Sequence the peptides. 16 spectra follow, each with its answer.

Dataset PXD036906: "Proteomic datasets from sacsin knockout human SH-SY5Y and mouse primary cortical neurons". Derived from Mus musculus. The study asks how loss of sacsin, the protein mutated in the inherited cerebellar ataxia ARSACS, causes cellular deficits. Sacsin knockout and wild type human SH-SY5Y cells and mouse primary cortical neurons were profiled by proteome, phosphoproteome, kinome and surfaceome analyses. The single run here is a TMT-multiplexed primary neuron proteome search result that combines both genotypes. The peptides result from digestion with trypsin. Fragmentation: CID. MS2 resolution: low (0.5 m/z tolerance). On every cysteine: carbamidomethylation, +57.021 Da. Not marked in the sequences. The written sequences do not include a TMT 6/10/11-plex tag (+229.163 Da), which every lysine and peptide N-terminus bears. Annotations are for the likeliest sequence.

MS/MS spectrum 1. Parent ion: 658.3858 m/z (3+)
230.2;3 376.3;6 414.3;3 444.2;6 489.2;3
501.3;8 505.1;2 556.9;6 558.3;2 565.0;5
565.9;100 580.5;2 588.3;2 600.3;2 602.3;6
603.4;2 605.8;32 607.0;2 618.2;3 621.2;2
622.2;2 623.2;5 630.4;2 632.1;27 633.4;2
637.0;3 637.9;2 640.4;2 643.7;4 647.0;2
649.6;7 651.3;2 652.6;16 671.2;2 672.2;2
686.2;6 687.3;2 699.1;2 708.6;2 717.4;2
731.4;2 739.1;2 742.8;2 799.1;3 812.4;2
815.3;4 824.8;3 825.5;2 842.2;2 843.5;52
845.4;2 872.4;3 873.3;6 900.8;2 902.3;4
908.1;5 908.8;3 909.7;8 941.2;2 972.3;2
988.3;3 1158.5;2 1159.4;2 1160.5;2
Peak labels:
376.3,y1+
489.2,y2+
501.3,y6++
558.3,b3+
565.0,b8++
565.9,y7++
602.3,y3+
603.4,y3+ isotope
623.2,y8++
652.6,parent-H2O+++
671.2,b4+
686.2,b10++
708.6,y10++
825.5,b6-H2O+
843.5,b6+
Candidates, best first:
#1 NTLLGDERNELLK (99%)
Modified residues: only the fixed ones | Precursor mass error: -0.2 ppm | Taxon: Mus musculus | Neutral mass: 1972.136 Da | Residues whose order the peaks leave open: N1-L3, N9-E10

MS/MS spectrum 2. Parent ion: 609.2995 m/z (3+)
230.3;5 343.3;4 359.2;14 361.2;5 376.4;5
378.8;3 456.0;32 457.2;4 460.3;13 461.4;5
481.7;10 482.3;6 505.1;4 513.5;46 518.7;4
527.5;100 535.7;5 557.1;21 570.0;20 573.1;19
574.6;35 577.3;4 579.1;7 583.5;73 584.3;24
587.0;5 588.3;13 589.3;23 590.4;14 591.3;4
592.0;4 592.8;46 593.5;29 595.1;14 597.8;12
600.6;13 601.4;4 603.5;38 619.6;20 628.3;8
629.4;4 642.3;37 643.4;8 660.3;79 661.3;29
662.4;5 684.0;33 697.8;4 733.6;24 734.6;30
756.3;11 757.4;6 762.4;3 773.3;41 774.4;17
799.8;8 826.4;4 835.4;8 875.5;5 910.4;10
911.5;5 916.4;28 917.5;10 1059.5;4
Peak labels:
359.2,b1+
361.2,y2+
456.0,y7++
460.3,y3+
461.4,y3+ isotope
527.5,b8++
535.7,y8++
589.3,y4+
592.8,y10++
603.5,parent-H2O+++
619.6,b10++
642.3,b4+
643.4,b4+ isotope
660.3,y5+
661.3,y5+ isotope
684.0,b11++
733.6,b12++
734.6,y13++
756.3,b6+
757.4,b6+ isotope
773.3,y6+
774.4,y6+ isotope
826.4,b13++
910.4,y7+
911.5,y7+ isotope
916.4,b7+
917.5,b7+ isotope
Candidates, best first:
#1 EPGEGGCHLAEVWR (99%)
Modified residues: only the fixed ones | Precursor mass error: -0.7 ppm | Taxon: Mus musculus | Neutral mass: 1824.877 Da | Residues whose order the peaks leave open: P2-E4

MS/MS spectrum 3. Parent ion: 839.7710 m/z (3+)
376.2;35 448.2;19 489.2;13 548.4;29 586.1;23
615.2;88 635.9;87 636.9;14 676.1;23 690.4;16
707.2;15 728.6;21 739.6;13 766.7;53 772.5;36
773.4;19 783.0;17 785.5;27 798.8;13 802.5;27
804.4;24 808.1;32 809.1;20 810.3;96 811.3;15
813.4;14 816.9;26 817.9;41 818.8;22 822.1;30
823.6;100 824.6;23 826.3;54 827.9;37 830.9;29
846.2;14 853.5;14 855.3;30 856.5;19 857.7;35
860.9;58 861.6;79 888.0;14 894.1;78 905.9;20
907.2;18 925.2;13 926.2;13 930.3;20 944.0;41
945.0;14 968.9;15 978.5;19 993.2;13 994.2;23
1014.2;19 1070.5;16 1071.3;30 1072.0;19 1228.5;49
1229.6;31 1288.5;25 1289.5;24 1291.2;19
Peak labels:
690.4,b11++ or y6-NH3+
707.2,y6+
808.1,y7+
809.1,y7+ isotope
853.5,b6+
855.3,b14++
905.9,b15++
926.2,y17++
978.5,y9+
Candidates, best first:
#1 LNLPSVLVLNSCGITCAGDER (90%)
Modified residues: only the fixed ones | Precursor mass error: -0.7 ppm | Taxon: Mus musculus | Neutral mass: 2516.291 Da | Residues whose order the peaks leave open: L1-P4, S5-V6, L7-C12, G13-I14, C16-R21

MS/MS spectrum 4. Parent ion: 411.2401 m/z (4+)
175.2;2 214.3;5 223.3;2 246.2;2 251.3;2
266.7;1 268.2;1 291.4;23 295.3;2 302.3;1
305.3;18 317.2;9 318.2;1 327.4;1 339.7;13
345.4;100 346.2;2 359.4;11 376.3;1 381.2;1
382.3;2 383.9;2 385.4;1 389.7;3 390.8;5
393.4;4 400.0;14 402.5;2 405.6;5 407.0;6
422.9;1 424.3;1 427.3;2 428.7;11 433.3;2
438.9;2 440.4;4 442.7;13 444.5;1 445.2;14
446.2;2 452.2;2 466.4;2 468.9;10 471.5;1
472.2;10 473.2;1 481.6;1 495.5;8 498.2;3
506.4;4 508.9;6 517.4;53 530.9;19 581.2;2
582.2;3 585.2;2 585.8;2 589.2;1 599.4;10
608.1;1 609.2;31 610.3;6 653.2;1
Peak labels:
305.3,b3++
317.2,y3+
345.4,y10+++
359.4,b1+
383.9,y7++
400.0,b9+++
428.7,y12+++
438.9,b6++
440.4,y8++
442.7,b10+++
445.2,y4+
446.2,y4+ isotope
468.9,y9++
472.2,b2+
473.2,b2+ isotope
495.5,b7++
517.4,y10++
530.9,b8++
582.2,y5+
599.4,b9++
609.2,b3+
610.3,b3+ isotope
Candidates, best first:
#1 ELHPGLLAHQAAR (99%)
Modified residues: only the fixed ones | Precursor mass error: -0.0 ppm | Taxon: Mus musculus | Neutral mass: 1640.931 Da | Residues whose order the peaks leave open: A11-R13

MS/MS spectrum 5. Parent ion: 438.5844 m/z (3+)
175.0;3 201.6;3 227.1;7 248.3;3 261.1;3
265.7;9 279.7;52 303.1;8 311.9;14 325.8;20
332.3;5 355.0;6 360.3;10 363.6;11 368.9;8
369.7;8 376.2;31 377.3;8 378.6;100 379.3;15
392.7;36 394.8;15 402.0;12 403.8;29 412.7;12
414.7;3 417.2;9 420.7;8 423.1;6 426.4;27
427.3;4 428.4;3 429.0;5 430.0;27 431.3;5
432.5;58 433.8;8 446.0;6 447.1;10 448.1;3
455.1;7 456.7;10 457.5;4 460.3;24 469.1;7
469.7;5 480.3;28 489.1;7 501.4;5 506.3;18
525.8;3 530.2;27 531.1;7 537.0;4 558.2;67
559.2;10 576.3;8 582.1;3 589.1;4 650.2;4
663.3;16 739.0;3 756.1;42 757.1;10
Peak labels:
175.0,y1+
265.7,y4++
279.7,b3++
303.1,y2+
378.6,y6++
392.7,b5++
402.0,y3+
430.0,b2+
432.5,parent-H2O+++
456.7,b6++
506.3,b7++
530.2,y4+ or a3+
558.2,b3+
559.2,b3+ isotope
756.1,y6+
757.1,y6+ isotope
Candidates, best first:
#1 SIQPEQVQR (98%)
Modified residues: only the fixed ones | Precursor mass error: +0.9 ppm | Taxon: Mus musculus | Neutral mass: 1312.731 Da | Residues whose order the peaks leave open: S1-I2, P4-E5

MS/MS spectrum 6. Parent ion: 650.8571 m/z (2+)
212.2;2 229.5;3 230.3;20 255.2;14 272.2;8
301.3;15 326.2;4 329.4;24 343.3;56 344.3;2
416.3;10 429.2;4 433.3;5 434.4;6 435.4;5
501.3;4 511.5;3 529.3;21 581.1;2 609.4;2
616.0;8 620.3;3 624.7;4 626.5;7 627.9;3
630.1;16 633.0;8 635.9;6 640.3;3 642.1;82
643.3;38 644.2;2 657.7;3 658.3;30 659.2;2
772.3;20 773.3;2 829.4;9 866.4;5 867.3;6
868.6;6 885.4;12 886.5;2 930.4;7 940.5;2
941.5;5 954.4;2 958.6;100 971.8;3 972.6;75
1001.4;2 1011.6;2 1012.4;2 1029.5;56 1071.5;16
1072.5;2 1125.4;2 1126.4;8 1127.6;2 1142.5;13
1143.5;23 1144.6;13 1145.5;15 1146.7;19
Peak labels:
255.2,y2-NH3+
272.2,y2+
301.3,a1+
326.2,y3-NH3+
329.4,b1+
343.3,y3+
416.3,b2+
501.3,a3+
529.3,y5+ or b3+
640.3,b4-H2O+
642.1,parent-H2O++
658.3,b4+
659.2,b4+ isotope
772.3,y7+ or b5+
829.4,b6+
867.3,y8-H2O+
885.4,y8+
886.5,y8+ isotope
930.4,a7+
940.5,b7-H2O+
941.5,b7-NH3+
954.4,y9-H2O+
958.6,b7+
972.6,y9+
1011.6,b8-H2O+
1012.4,b8-NH3+
1029.5,b8+
Candidates, best first:
#1 VSLENGEAPR (99%)
Modified residues: only the fixed ones | Precursor mass error: +0.8 ppm | Taxon: Mus musculus | Neutral mass: 1299.700 Da | Residues whose order the peaks leave open: L3-E4, N5-G6, P9-R10

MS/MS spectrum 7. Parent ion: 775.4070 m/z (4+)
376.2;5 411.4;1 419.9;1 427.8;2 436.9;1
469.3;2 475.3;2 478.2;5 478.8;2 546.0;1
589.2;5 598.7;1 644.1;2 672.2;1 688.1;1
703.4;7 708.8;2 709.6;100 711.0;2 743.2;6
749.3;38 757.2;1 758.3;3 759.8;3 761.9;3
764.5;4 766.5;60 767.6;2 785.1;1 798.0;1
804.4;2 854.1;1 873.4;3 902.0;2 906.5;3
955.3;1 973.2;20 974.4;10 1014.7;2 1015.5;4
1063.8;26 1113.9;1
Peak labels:
475.3,y4-NH3+
709.6,y17+++
743.2,y18+++
873.4,y13++
902.0,y14++
906.5,b13++
973.2,b7+
974.4,b7+ isotope
1015.5,y16++
1063.8,y17++
Candidates, best first:
#1 TPEDISTPPEGTKPCLQTPVTSER (90%)
Modified residues: only the fixed ones | Precursor mass error: -0.6 ppm | Taxon: Mus musculus | Neutral mass: 3097.599 Da | Residues whose order the peaks leave open: T1-S6, P9-E10, T12-K13, P14-R24

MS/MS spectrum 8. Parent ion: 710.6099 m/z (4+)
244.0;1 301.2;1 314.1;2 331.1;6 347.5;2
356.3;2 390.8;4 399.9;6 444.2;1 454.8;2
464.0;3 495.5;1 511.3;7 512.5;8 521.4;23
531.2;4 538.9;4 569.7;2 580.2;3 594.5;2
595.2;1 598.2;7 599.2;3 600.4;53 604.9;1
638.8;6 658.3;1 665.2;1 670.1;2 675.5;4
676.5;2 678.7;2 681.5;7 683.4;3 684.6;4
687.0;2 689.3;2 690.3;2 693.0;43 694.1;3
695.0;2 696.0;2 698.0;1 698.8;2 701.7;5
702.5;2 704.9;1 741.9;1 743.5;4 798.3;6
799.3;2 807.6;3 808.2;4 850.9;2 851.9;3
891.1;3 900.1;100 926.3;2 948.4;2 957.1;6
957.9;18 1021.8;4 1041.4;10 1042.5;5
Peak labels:
331.1,y2+
511.3,b3+
521.4,b8++
580.2,b4-H2O+
598.2,b4+
599.2,b4+ isotope
600.4,y5+ or y17+++
798.3,b6+
799.3,b6+ isotope
900.1,y17++
957.9,y18++
1041.4,b8+
1042.5,b8+ isotope
Candidates, best first:
#1 APISLSQDPSPPLNGSTTSCGPDRR (90%)
Modified residues: only the fixed ones | Precursor mass error: -1.0 ppm | Taxon: Mus musculus | Neutral mass: 2838.410 Da | Residues whose order the peaks leave open: A1-I3, L5-S6, P9-D23

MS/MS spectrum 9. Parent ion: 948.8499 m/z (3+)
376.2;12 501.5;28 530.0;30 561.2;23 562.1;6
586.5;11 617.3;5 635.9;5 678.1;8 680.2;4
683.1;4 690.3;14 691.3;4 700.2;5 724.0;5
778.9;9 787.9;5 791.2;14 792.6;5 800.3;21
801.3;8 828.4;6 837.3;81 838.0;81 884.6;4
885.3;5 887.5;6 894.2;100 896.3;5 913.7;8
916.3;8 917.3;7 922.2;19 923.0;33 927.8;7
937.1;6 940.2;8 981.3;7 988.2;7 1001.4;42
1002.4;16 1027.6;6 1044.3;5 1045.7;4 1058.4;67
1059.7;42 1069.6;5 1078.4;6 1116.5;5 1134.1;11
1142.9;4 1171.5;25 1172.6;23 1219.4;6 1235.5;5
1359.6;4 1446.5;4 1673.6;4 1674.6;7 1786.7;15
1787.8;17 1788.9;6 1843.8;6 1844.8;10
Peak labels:
376.2,y1+
501.5,y7++
530.0,y8++
561.2,y3+
562.1,y3+ isotope
586.5,y9++
680.2,b11++
690.3,y4+
691.3,y4+ isotope
778.9,y13++ or b13-H2O++
787.9,b13++
791.2,y5+
800.3,b5+
801.3,b5+ isotope
837.3,b14++
894.2,b15++
922.2,b16++
1001.4,y7+
1002.4,y7+ isotope
1027.6,b18++
1058.4,y8+
1116.5,b8+
1171.5,y9+
1172.6,y9+ isotope
1235.5,b22++
1359.6,b11+
1446.5,b12+
1673.6,b14+
1786.7,b15+
1787.8,b15+ isotope
1843.8,b16+
Candidates, best first:
#1 SEQLLSTQGDASQVIGPLTEGQK (99%)
Modified residues: only the fixed ones | Precursor mass error: -0.1 ppm | Taxon: Mus musculus | Neutral mass: 2843.528 Da | Residues whose order the peaks leave open: S1-L5, S6-Q8, G9-A11, P17-L18, G21-Q22

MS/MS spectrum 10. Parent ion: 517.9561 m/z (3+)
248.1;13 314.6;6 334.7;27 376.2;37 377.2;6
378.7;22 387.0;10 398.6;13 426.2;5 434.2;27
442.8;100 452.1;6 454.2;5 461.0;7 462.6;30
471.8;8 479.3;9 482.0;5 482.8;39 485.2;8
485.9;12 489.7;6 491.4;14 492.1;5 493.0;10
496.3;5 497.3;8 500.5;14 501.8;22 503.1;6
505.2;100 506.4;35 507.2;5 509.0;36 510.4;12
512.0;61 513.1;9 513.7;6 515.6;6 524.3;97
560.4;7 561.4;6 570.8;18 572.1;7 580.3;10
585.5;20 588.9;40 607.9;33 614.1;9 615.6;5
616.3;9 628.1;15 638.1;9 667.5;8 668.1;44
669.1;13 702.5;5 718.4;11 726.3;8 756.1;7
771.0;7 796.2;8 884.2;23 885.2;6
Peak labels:
314.6,b4++
334.7,y3++
376.2,y1+
377.2,y1+ isotope
378.7,b5++
398.6,y4++
442.8,b6++
462.6,y5++
505.2,y2+
506.4,y2+ isotope
512.0,parent-H2O+++
524.3,b7++
588.9,b8++
628.1,b4+
668.1,y3+
669.1,y3+ isotope
756.1,b5+
796.2,y4+
884.2,b6+
885.2,b6+ isotope
Candidates, best first:
#1 GNLNQQYEK (99%)
Modified residues: only the fixed ones | Precursor mass error: +0.4 ppm | Taxon: Mus musculus | Neutral mass: 1550.846 Da | Residues whose order the peaks leave open: G1-N4

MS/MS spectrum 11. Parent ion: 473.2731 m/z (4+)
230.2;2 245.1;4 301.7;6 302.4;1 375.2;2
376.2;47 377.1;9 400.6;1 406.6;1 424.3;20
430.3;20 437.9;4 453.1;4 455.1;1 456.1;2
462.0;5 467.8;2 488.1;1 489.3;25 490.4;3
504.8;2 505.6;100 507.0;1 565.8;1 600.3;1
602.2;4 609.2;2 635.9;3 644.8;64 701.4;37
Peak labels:
245.1,y2++
301.7,y3++
376.2,y1+
377.1,y1+ isotope
489.3,y2+
490.4,y2+ isotope
602.2,y3+
635.9,b11-H2O++
644.8,b11++
701.4,b12++
Candidates, best first:
#1 RDVAGDASESALLK (90%)
Modified residues: only the fixed ones | Precursor mass error: +0.5 ppm | Taxon: Mus musculus | Neutral mass: 1889.063 Da | Residues whose order the peaks leave open: R1-A11

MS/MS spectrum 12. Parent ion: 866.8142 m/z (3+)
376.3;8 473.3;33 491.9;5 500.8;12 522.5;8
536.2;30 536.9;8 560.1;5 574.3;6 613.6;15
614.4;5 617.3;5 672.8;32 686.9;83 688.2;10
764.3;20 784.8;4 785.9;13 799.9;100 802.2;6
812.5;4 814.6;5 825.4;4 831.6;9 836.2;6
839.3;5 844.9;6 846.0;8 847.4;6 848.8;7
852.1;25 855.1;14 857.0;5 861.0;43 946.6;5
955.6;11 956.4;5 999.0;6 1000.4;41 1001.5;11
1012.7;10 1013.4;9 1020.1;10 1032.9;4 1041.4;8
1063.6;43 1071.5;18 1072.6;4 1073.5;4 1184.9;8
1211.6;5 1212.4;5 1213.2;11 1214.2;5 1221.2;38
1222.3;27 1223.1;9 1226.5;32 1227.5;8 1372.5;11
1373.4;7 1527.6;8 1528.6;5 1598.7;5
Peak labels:
376.3,y1+
473.3,y2+
500.8,y7++
536.2,b6++
560.1,b3+
574.3,y3+
613.6,y9++ or b8++
617.3,b4+
686.9,b9++
688.2,y4+
764.3,y12++
799.9,b11++
802.2,y5+
839.3,b12-H2O++
861.0,parent-H2O+++
955.6,b14++
1000.4,y7+
1001.5,y7+ isotope
1012.7,b15++
1020.1,y15++
1063.6,y16++ or b16++
1071.5,b6+
1072.6,b6+ isotope
1226.5,y9+
1227.5,y9+ isotope
1372.5,b9+
1527.6,y12+
1528.6,y12+ isotope
1598.7,b11+
Candidates, best first:
#1 GWSGPKPGFPEPTNNTPK (99%)
Modified residues: only the fixed ones | Precursor mass error: -0.1 ppm | Taxon: Mus musculus | Neutral mass: 2597.421 Da | Residues whose order the peaks leave open: G1-S3, P5-K6, P7-F9, P10-E11, P12-T13

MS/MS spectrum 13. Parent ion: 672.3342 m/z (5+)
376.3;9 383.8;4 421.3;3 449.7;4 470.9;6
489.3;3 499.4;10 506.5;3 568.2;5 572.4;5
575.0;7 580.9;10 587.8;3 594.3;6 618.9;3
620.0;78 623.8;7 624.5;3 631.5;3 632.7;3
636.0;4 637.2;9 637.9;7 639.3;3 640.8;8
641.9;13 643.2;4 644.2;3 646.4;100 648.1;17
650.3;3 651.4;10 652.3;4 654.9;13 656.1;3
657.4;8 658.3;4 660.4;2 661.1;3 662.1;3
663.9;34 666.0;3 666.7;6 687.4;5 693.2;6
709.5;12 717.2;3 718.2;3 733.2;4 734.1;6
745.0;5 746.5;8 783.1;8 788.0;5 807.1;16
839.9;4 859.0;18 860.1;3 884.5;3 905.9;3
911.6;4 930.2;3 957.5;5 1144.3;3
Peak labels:
376.3,y1+
489.3,y2+
499.4,y7++
580.9,y8++
709.5,y10++ or b14-NH3++
807.1,y19+++
859.0,y21+++
Candidates, best first:
#1 GPNGASAGVAAQHSQCFAAWYGHCPGLK (99%)
Modified residues: only the fixed ones | Precursor mass error: +0.3 ppm | Taxon: Mus musculus | Neutral mass: 3356.635 Da | Residues whose order the peaks leave open: G1-A7, G8-V9, A10-W20, G22-G26

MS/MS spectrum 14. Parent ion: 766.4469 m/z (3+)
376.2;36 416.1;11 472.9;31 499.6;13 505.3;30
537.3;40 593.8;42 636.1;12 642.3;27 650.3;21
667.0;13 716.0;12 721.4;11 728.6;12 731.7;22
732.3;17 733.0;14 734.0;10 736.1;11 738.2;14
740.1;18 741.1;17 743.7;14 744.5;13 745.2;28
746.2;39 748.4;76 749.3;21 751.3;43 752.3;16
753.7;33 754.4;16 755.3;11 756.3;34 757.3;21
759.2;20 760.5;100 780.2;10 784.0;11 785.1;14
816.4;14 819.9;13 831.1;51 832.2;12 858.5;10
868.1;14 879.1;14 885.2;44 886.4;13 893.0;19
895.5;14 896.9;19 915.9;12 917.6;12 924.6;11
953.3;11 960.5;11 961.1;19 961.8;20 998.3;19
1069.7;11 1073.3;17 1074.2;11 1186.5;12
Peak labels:
376.2,y1+
472.9,b6++
505.3,y2+ or b2+
537.3,b7++
593.8,b8++
642.3,y3+
650.3,b9++
732.3,b4+
756.3,y4+
757.3,y4+ isotope
760.5,parent-H2O+++
885.2,y5+
886.4,y5+ isotope
896.9,y13++ or b13++
961.1,y14++
961.8,b14++
998.3,y6+
1186.5,b8+
Candidates, best first:
#1 FQNIVIEILIENHEK (99%)
Modified residues: only the fixed ones | Precursor mass error: -0.3 ppm | Taxon: Mus musculus | Neutral mass: 2296.319 Da | Residues whose order the peaks leave open: Q2-I4, V5-I6, H13-E14

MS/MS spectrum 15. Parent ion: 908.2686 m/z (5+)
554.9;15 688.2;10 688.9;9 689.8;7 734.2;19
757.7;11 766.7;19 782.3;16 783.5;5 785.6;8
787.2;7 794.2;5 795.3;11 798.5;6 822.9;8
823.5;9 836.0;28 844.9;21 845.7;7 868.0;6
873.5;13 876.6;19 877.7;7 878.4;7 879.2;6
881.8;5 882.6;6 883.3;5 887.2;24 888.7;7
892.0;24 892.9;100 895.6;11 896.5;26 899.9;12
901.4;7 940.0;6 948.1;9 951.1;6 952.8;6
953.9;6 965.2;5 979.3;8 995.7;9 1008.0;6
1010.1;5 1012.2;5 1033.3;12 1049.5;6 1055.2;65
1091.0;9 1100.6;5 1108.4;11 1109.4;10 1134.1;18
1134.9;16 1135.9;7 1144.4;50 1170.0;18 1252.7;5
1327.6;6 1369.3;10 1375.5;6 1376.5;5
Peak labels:
554.9,y10++
766.7,y14++
782.3,y6+
844.9,b14++
896.5,y16++
1033.3,y18++
1055.2,b27+++
1108.4,y10+
1109.4,y10+ isotope
1134.1,y20++
1170.0,y21++
Candidates, best first:
#1 AM[Oxidation]AALTDHPYASLTLPDDAASDCLFLRPGLPGATPFLLHR (90%)
Modified residues: oxidation on M2 | Precursor mass error: -1.6 ppm | Taxon: Mus musculus | Neutral mass: 4536.307 Da | Residues whose order the peaks leave open: A1-T14, L15-A19, S21-D22, C23-L24, F25-L26, P28-L30, P31-T34, P35-R40

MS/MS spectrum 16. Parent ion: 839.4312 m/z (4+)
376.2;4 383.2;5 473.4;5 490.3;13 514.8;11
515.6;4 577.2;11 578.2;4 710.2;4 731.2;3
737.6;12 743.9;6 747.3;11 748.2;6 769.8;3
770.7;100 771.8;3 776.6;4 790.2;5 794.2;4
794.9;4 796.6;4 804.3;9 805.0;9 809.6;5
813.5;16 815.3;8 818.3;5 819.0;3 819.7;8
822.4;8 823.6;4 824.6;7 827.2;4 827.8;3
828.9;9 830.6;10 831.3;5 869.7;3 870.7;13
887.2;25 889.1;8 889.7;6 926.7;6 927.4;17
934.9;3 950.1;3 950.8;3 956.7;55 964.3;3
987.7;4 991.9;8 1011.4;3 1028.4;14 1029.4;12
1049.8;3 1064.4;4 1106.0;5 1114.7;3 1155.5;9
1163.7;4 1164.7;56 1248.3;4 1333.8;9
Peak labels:
376.2,y1+
490.3,y2+
514.8,y8++
577.2,y3+
578.2,y3+ isotope
747.3,y5+
748.2,y5+ isotope
830.6,b12++
887.2,b13++
1028.4,y8+ or b16++
1155.5,b19-NH3++ or b19-H2O++
Candidates, best first:
#1 QSLSHMLCDDQDLPEGATVPALGLSNK (90%)
Modified residues: only the fixed ones | Precursor mass error: -1.3 ppm | Taxon: Mus musculus | Neutral mass: 3353.696 Da | Residues whose order the peaks leave open: Q1-D12, P14-V19, P20-L22, G23-L24